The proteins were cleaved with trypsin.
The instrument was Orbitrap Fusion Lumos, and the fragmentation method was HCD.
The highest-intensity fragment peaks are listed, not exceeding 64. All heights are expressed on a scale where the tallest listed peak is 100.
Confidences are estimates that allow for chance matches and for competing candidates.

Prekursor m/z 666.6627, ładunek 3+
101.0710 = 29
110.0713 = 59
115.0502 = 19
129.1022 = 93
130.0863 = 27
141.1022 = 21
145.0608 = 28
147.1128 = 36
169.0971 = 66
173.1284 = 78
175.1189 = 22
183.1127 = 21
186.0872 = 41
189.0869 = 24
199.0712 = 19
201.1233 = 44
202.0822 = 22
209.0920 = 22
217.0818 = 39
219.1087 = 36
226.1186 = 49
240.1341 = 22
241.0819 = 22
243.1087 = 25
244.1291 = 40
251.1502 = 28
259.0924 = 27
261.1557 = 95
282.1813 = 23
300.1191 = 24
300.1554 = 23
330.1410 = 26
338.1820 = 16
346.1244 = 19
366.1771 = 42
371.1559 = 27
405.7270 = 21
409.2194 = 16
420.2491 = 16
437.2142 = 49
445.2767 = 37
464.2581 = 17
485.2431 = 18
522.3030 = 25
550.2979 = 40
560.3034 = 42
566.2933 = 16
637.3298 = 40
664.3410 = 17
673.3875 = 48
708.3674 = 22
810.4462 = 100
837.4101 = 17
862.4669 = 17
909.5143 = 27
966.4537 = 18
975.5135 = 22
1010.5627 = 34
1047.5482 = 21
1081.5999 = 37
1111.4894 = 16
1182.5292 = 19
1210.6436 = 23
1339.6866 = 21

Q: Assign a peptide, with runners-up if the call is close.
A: LSGGQSEEEATVHLDAINK (99%)

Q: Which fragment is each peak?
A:
| m/z | ion |
|---|---|
| 810.45 | y7+ |
| 261.16 | y2+ |
| 129.10 | y1-H2O+ |
| 173.13 | a2+ |
| 110.07 | H immonium |
| 437.21 | internal HLDA |
| 673.39 | y6+ |
| 201.12 | b2+ |
| 560.30 | y5+ |
| 366.18 | internal HLD |
| 244.13 | y2-NH3+ |
| 1081.60 | y10+ |
| 445.28 | y4+ |
| 147.11 | y1+ |
| 1010.56 | y9+ |
| 101.07 | Q immonium |
| 909.51 | y8+ |
| 130.09 | y1-NH3+ |
| 330.14 | internal SGGQ |
| 243.11 | internal GGQ |
| 300.16 | internal LDA |
| 1210.64 | y11+ |
| 240.13 | b3-H2O+ |
| 202.08 | internal SGG |
| 183.11 | b2-H2O+ |
| 405.73 | y7++ |
| 1339.69 | y12+ |
| 346.12 | internal SEE |
| 338.18 | internal TVH |
| 409.22 | internal ATVH |

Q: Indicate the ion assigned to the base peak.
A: m/z: 810.4462 | Ion: y7+ | Description: the last 7 residues (HLDAINK), charge 1+

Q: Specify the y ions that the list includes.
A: y1, y2, y4, y5, y6, y7, y8, y9, y10, y11 and y12.

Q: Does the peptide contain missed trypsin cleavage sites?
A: Count: 0.